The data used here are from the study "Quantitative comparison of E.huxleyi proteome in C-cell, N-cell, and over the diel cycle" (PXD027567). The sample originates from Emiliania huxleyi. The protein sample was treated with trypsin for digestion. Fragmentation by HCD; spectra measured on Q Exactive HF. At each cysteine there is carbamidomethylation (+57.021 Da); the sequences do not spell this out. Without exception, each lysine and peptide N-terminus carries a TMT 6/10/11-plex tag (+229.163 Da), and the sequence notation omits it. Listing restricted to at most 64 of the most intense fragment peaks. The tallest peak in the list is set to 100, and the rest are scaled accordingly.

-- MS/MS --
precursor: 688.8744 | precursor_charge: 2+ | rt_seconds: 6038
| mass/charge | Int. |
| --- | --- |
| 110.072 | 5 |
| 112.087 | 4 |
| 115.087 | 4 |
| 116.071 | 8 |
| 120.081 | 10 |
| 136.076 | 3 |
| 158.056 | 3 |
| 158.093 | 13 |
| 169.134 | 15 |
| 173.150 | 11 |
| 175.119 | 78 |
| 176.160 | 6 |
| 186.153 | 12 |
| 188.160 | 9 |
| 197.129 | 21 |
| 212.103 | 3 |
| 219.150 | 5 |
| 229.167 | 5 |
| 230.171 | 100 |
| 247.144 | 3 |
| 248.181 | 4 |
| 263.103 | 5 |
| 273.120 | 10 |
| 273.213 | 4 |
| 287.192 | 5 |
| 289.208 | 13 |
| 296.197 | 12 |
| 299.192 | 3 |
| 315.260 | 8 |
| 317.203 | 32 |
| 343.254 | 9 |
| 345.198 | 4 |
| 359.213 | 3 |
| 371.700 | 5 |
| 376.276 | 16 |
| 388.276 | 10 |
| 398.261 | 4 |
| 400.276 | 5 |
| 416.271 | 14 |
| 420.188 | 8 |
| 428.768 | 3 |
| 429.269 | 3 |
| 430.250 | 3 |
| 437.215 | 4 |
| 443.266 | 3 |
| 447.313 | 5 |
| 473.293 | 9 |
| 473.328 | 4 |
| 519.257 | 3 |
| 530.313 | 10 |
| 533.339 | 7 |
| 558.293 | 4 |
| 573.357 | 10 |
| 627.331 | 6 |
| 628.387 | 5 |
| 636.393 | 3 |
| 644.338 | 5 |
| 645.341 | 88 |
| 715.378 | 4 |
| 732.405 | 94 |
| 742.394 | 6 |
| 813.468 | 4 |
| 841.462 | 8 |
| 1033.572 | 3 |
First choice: SVGGDPVVFDR
Certainty: confident, 99%
Alternatives: none
Modified residues: only the fixed ones; Calculated mass: 1375.7299 Da; Precursor error: +3.2 ppm; Explained intensity: 76%; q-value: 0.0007; Measured neutral mass: 1375.734 Da; Stretches of unproven order: F9-D10
Ion assignments: 112.087 imm(R-NH3) | 120.081 imm(F) | 158.093 y1-NH3 | 169.134 int PV-CO | 175.119 y1 | 197.129 int PV | 219.150 int VF-CO | 230.171 intact tag | 247.144 int VF | 263.103 int FD | 273.120 y2-NH3 | 289.208 a1 | 296.197 int PVV | 317.203 b1 | 388.276 a2 | 398.261 b2-H2O | 416.271 b2 | 420.188 y3-NH3 | 437.215 y3 | 443.266 int PVVF | 473.293 b3 | 519.257 y4-NH3 | 530.313 b4 | 558.293 int PVVFD | 627.331 b5-H2O | 645.341 b5 | 715.378 y6-NH3 | 732.405 y6 | 742.394 b6 | 813.468 a7 | 841.462 b7